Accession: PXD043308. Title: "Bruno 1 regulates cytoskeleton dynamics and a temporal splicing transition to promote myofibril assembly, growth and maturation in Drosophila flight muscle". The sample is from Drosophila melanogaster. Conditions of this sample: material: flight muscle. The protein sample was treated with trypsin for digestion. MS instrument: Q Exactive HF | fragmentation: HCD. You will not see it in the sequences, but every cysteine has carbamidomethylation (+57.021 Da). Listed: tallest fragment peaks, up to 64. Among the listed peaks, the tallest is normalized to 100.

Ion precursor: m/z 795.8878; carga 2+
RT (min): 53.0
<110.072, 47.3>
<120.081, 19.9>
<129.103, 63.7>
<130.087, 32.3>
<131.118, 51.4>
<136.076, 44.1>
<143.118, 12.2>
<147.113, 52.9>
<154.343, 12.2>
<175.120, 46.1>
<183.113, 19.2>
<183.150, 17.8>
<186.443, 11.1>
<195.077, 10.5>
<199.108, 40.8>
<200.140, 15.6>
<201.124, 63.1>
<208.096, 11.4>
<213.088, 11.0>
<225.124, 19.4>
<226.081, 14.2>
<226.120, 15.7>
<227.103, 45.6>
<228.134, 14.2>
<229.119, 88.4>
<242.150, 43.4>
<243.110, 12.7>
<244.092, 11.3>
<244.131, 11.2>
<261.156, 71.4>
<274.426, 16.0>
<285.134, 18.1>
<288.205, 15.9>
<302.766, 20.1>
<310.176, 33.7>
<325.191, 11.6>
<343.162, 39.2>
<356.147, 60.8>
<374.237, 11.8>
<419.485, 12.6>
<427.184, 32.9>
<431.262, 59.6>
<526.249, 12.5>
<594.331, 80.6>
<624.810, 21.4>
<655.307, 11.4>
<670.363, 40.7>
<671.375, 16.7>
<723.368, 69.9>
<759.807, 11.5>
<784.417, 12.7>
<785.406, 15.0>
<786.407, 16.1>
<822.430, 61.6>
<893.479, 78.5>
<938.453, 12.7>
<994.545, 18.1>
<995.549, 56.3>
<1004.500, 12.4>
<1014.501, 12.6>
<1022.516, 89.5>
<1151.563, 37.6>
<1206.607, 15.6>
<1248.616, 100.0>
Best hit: IDNPEEAVEYGINK - 0.99
Molecular formula: C69H107N17O26 | Monoisotopic mass: 1589.7573 Da | Explained intensity: 63% | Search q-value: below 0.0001 | Source protein: Hulk, isoform F (hlk, E1JGY6) | Precursor neutral mass: 1589.761 Da | Stretches of unproven order: I1-D2
Matched peaks: 1248.62: y11+; 1022.52: y9+; 229.12: b2+; 594.33: y5+; 893.48: y8+; 261.16: y2+; 723.37: y6+; 129.10: y1-H2O+; 201.12: a2+; 822.43: y7+; 356.15: int. PEE; 431.26: y4+; 147.11: y1+; 227.10: int. PE; 136.08: Imm-Y; 199.11: int. PE-CO; 343.16: b3+; 1151.56: y10+; 427.18: int. PEEA; 130.09: y1-NH3+; 624.81: y11++; 200.14: int. IN-CO; 228.13: int. IN; 526.25: int. PEEAV; 1004.50: y9-H2O+; 374.24: y3+; 244.13: y2-NH3+